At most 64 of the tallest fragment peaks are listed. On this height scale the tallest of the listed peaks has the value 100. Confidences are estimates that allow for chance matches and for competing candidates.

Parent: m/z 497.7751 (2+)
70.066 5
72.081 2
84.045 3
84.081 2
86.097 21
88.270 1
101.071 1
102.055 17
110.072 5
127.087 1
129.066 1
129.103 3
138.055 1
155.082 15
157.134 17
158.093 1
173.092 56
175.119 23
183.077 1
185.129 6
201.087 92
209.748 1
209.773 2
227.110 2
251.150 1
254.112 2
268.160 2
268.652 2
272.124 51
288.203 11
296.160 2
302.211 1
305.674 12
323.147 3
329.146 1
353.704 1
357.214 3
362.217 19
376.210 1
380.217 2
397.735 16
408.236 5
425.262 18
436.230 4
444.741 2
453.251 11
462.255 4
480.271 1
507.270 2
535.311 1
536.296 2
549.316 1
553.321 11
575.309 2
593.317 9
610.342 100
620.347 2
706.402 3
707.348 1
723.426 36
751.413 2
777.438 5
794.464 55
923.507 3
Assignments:
175.119,y1
288.203,y2
425.262,y3
553.321,y4
610.342,y5
305.674,y5++
723.426,y6
362.217,y6++
794.464,y7
397.735,y7++
923.507,y8
462.255,y8++
201.087,b2
272.124,b3
707.348,b7
158.093,y1-NH3
408.236,y3-NH3
535.311,y4-H2O
536.296,y4-NH3
268.652,y4-NH3++
593.317,y5-NH3
706.402,y6-NH3
353.704,y6-NH3++
777.438,y7-NH3
453.251,y8-H2O++
183.077,b2-H2O
254.112,b3-H2O
173.092,a2
157.134,internal AL-CO
185.129,internal AL
251.150,internal HL
323.147,internal GQH
436.230,internal LGQH
84.045,immonium E-H2O
86.097,immonium L/I
101.071,immonium Q
102.055,immonium E
110.072,immonium H
Best hit: AEALGQHLR - firm
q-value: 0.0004
Neutral mass: 993.536 Da
Residues whose order the peaks leave open: none

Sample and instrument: Origin (species): Ursus arctos arctos. Proteolysis: trypsin. MS/MS on Q Exactive HF, fragmentation by HCD.